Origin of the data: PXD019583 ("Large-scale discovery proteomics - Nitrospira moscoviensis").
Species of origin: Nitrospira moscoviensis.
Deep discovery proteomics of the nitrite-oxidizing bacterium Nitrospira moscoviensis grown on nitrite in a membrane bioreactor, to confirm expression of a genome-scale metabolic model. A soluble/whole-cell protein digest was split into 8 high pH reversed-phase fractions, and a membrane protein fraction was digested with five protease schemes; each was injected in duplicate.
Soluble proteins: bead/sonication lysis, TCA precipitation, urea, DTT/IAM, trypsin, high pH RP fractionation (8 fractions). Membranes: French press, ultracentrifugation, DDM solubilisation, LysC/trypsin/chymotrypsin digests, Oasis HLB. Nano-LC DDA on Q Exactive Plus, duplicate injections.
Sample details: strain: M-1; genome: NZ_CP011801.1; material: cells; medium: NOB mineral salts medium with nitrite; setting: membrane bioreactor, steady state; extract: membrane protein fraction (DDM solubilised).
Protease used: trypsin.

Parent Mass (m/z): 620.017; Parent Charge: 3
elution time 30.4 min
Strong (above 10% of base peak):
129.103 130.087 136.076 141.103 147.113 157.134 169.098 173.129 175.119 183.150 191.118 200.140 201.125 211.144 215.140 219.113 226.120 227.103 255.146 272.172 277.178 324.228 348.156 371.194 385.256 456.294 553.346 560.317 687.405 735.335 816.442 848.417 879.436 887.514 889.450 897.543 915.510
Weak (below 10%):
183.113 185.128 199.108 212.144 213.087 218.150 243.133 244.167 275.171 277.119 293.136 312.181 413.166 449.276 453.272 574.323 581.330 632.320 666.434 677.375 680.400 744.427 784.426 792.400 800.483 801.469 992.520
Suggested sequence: ISSM(+15.99)K(+57.02)DLLPILEQVAK (50%) or ISSM(+15.99)KD(+57.02)LLPILEQVAK (15%) or (+57.02)-ISSM(+15.99)KDLLPILEQVAK (5%) or something else (30%)
Fragment annotation under the best match:
147.113	y(1)
218.150	y(2)
574.323	y(5)
687.405	y(6)
800.483	y(7)
897.543	y(8)
449.276	y(8)++
201.125	b(2)
735.335	b(6)
848.417	b(7)
129.103	y(1)-H2O
130.087	y(1)-NH3
200.140	y(2)-H2O
553.346	y(10)-H2O++
183.113	b(2)-H2O
371.194	b(4)-CH4SO
784.426	b(7)-CH4SO
173.129	a(2)
324.228	internal-LLP
453.272	internal-PILE
581.330	internal-PILEQ
680.400	internal-PILEQV